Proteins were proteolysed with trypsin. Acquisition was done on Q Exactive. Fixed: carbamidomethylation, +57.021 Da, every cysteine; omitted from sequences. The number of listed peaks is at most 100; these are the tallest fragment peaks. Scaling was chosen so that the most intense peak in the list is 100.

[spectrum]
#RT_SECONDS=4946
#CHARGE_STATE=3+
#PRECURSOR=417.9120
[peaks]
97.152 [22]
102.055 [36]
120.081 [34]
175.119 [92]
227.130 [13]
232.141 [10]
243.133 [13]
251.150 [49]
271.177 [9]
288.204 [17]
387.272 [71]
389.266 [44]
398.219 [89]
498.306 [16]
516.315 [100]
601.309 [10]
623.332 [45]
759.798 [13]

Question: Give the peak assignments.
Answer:
516.315,y4
175.119,y1
398.219,b3
387.272,y3
251.150,b2
623.332,b6
102.055,Imm-E
120.081,Imm-F
288.204,y2
498.306,y4-H2O
243.133,internal LE
271.177,y2-NH3

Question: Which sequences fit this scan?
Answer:
#1 LHFPGALEVLR (almost certain)

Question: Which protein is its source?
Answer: Methyltransferase type 11 (Pden_2921, A1B661), residues 185 to 195.